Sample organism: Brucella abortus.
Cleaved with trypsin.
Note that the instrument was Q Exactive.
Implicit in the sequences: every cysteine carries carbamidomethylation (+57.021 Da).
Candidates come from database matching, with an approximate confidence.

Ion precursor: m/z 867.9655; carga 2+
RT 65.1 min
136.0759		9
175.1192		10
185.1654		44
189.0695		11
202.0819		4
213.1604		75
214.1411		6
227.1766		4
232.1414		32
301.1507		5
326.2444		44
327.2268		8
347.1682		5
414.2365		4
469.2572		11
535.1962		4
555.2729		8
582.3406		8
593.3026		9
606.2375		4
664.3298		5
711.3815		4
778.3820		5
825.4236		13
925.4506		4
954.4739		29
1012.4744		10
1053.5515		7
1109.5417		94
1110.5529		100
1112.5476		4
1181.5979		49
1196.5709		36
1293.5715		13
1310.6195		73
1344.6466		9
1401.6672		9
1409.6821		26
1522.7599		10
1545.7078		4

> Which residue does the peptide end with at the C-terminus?
Arginine, written R.

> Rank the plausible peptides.
VILVNSPSFNAFVDGR
Probability correct: 0.99
Alternatives: nothing close

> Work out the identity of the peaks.
175.1192 y1, 232.1414 y2, 347.1682 y3, 593.3026 y5, 664.3298 y6, 778.3820 y7, 925.4506 y8, 1012.4744 y9, 1109.5417 y10, 555.2729 y10 2+, 1196.5709 y11, 1310.6195 y12, 1409.6821 y13, 1522.7599 y14, 213.1604 b2, 326.2444 b3, 1293.5715 y12-NH3, 185.1654 a2, 202.0819 int(NS), 227.1766 int(IL), 301.1507 int(VNS), 414.2365 int(LVNS)
Probable second peptide in the scan: GMGSGYAGVENELFFR (2+, m/z 867.41): 189.0695 b2, 469.2572 y3, 582.3406 y4, 711.3815 y5, 825.4236 y6, 954.4739 y7, 1110.5529 y9, 1181.5979 y10